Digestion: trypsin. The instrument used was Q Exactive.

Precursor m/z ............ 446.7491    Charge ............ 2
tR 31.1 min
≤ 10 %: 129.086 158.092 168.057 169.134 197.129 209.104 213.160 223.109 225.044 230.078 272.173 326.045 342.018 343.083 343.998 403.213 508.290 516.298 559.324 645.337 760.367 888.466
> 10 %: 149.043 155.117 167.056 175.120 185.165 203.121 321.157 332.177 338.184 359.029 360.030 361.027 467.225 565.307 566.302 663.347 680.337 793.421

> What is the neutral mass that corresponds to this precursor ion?
The value is 891.484 Da, the product of (m/z − 1.00728) and 2.

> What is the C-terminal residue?
Residue: arginine (R).

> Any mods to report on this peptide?
None to report.

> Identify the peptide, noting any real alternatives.
  VIDGGIYR (confidence 99%)

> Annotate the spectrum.
ion	m/z
y1-NH3	158.09
y1	175.12
a2	185.17
b2	213.16
internal DGG	230.08
y2-NH3	321.16
y2	338.18
y4	508.29
y5	565.31
y6	680.34
y7	793.42